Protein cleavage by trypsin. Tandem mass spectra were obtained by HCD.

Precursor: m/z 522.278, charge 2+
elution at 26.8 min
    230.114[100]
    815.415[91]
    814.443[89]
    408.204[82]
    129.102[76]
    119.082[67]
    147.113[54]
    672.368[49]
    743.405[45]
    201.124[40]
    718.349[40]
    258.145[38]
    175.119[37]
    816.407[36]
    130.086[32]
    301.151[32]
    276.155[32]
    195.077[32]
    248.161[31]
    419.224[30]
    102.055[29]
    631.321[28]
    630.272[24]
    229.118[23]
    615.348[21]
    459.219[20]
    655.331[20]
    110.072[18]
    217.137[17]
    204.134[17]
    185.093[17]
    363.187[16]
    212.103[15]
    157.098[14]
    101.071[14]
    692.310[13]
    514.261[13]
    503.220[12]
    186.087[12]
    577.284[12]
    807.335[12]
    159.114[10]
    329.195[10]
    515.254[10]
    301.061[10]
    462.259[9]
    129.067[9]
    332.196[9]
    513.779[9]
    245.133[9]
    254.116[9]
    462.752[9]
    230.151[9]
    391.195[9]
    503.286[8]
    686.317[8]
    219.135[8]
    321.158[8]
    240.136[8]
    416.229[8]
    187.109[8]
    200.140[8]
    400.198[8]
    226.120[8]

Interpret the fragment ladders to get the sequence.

The precursor, m/z 522.278 with charge state 2+, has neutral mass 1042.541 Da.

Here is the y series, read from the C-terminus and starting from water plus a proton (19.018):
y1 147.113: +128.095 = K
y2 204.134: +57.021 = G
y3 332.196: +128.062 = Q
y4 419.224: +87.028 = S
y6 615.348: +196.124 = a gap, perhaps P + V
y7 672.368: +57.020 = G
y8 743.405: +71.037 = A
y9 814.443: +71.038 = A
Taking the last y ion from MH+ leaves 229.11 = a gap, perhaps Q + T

Beginning at a proton (1.007), read the b ions from the N-terminus:
b2 230.114: +229.107 = a gap, perhaps Q + T
b3 301.151: +71.037 = A

From these steps alone: (229.107 Da)AAG(196.124 Da)SQGK.

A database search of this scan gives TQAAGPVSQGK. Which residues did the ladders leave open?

229.107: TQ, 229.106 by calculation
196.124: PV, 196.121 by calculation
The peptide's calculated mass is 1042.541 Da.

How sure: confident
Ions assigned: imm(Q) = 101.071, y1-H2O+ = 129.102, y1-NH3+ = 130.086, y1+ = 147.113, y2-NH3+ = 187.109, y2+ = 204.134, b2-H2O+ = 212.103, internal-AGP = 226.120, b2+ = 230.114, b3+ = 301.151, y3+ = 332.196, y4+ = 419.224, y10-H2O++ = 462.752, y6+ = 615.348, y7+ = 672.368, y8+ = 743.405, y9+ = 814.443